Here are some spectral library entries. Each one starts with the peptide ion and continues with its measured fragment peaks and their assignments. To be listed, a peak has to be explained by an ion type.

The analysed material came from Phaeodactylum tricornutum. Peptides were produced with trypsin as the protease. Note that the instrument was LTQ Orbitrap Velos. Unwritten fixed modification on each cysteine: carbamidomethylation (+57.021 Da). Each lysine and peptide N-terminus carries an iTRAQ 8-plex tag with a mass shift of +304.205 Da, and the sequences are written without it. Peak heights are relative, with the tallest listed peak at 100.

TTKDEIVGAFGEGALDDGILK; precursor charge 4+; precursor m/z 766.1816
244.093 4 GEG internal
282.704 5 y2^2
305.209 6 cleaved tag
344.143 4 LDD internal
401.167 5 LDDG internal
451.315 62 y1
564.399 100 y2
592.340 6 b5^2
648.882 14 b6^2
677.485 8 y3
698.414 25 b7^2
726.927 11 b8^2
734.504 18 y4
762.444 46 b9^2
835.978 34 b10^2
849.526 11 y5
864.490 17 b11^2
929.011 24 b12^2
957.522 33 b13^2
964.560 28 y6
993.040 59 b14^2
1049.582 8 b15^2
1077.648 6 y7
1107.094 6 b16^2
1164.613 6 b17^2
1193.118 39 b18^2
1249.665 6 b19^2
How sure: confident

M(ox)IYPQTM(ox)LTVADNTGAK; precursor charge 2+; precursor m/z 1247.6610
226.117 13 PQ internal
327.166 8 PQT internal
451.317 24 y1
452.244 100 b1
474.196 5 PQTM(ox) internal
501.331 38 b2-CH4SO
537.333 17 a2
565.330 26 b2
579.372 14 y3
664.393 33 b3-CH4SO
680.418 8 y4
700.399 14 a3
728.392 30 b3
794.463 15 y5
909.485 10 y6
980.538 8 y7
1180.644 8 y9
How sure: confident

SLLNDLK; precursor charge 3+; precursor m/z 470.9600
282.704 4 y2^2
305.210 7 cleaved tag
392.243 5 b1
451.316 100 y1
505.327 21 b2
564.399 36 y2
679.428 6 y3
793.473 6 y4
847.478 21 b5
How sure: confident

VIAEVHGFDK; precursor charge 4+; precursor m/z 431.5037
110.071 18 imm(H)
157.133 5 IA-CO internal
185.128 7 IA internal
201.087 6 AE internal
305.209 28 cleaved tag
314.171 7 IAE internal
376.283 7 a1
404.277 95 b1
437.212 10 AEVH internal
451.315 20 y1
454.249 57 y5^2
503.783 20 y6^2
517.361 11 b2
559.296 10 y7-H2O^2
566.340 10 y2
568.304 23 y7^2
603.823 100 y8^2
636.843 5 b9^2
660.364 36 y9^2
713.410 10 y3
770.431 48 y4
907.489 14 y5
How sure: confident